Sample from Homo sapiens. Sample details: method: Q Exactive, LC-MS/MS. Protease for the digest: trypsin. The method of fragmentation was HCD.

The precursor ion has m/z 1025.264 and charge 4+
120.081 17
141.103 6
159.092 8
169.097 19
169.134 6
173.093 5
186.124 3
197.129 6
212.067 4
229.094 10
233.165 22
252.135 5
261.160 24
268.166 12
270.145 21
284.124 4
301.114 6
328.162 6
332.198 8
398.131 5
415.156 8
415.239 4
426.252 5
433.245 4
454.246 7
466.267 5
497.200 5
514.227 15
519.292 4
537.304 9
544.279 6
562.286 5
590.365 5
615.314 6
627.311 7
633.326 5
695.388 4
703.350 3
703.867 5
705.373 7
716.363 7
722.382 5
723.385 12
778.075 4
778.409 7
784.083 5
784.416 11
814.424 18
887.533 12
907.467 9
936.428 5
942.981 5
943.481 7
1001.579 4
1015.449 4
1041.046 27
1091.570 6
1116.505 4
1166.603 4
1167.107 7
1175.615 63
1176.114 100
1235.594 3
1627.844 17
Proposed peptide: LFATEATSDWLNAN[Deamidated]NVPATPVAWPSQEGQNPSLSSIRK
Confidence: 30%
Other candidates: LFATEATSDWLN[Deamidated]ANNVPATPVAWPSQEGQNPSLSSIRK (prob. 30%); LFATEATSDWLNANN[Deamidated]VPATPVAWPSQEGQNPSLSSIRK (prob. 25%)
Source protein: Carbamoyl-phosphate synthase [ammonia], mitochondrial (CPS1, P31327)
Protein positions: 1388-1425
Species: Homo sapiens
Observed mass: 4097.027 Da
Assignments for the first candidate: 120.081 imm. F, 141.103 internal-PA-CO, 159.092 imm. W, 169.097 internal-PA, 169.134 internal-VP-CO, 173.093 internal-AT, 197.129 internal-VP, 233.165 a2+, 252.135 internal-PAT-H2O, 261.160 b2+, 268.166 internal-VPA, 270.145 internal-PAT, 301.114 internal-NAN[Deamidated], 332.198 b3+, 415.156 internal-NAN[Deamidated]N, 415.239 b4-H2O+, 433.245 b4+, 454.246 internal-PVAW, 466.267 internal-PATPV, 537.304 internal-PATPVA, 544.279 b5-H2O+, 562.286 b5+, 590.365 y5+, 615.314 b6-H2O+, 633.326 b6+, 716.363 b7-H2O+, 722.382 y13++, 784.083 y22+++, 784.416 y22+++ M+1, 814.424 y15++, 887.533 y8+, 907.467 y16++, 936.428 b9+, 942.981 y17++, 943.481 y17++ M+1, 1001.579 y9+, 1041.046 y19++, 1091.570 y20++, 1166.603 y22-H2O++, 1167.107 y22-NH3++, 1175.615 y22++, 1176.114 y22++ M+1, 1235.594 b11+, 1627.844 y15+